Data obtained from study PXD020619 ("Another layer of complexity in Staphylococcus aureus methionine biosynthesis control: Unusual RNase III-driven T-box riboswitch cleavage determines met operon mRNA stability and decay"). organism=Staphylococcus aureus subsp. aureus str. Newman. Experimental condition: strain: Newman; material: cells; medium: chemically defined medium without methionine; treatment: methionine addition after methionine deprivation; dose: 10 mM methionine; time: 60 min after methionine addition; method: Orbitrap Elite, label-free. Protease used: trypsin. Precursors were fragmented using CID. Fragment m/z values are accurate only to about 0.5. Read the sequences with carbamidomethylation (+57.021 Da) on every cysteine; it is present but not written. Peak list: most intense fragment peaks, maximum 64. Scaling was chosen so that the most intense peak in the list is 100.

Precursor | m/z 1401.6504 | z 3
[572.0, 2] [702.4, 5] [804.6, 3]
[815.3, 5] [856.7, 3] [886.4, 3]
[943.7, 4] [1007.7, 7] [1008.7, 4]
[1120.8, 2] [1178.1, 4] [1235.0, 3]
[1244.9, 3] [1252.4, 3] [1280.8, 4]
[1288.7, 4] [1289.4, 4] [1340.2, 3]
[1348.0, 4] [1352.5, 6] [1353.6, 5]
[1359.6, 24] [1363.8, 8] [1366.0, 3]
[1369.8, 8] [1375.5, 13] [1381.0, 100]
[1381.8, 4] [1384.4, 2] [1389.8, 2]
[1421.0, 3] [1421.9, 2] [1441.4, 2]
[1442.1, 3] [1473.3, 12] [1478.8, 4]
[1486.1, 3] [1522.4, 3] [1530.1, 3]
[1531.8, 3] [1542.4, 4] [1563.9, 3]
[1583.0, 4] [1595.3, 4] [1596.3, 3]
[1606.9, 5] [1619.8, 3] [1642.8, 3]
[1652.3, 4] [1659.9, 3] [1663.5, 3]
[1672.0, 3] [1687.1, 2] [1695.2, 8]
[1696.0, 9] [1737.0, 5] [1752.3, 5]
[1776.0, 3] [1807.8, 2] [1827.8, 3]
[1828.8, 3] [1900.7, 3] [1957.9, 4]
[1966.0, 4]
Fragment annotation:
mz,ion
1007.7,y9
1120.8,y10 +I
1363.8,y12 +EN
1478.8,y13 +D
1606.9,y14 +K
1352.5,y24 2+
1695.2,y30 2+
702.4,b6
886.4,b8 +IA
1178.1,b21 2+
1421.0,b25 2+
1542.4,b27 2+ +EN
1008.7,y9 iso1
Call: (-17.03)-QM(+15.99)QGEEIAEEDLQKAQEQAQAIEKDENISALM(+15.99)NAEQK (confidence 90%)
Chemical formula: C172H280N48O70S2
Calculated mass: 4201.9267 Da
Precursor error: +0.6 ppm
Bonds covered: 10 of 36
From protein: UPF0342 protein NWMN_1737 (NWMN_1737, A6QI27)
Species: Staphylococcus aureus
Order not shown by the fragments: Q1-E6, E9-Q13, K14-A21, I22-E23, E26-N27, S29-K37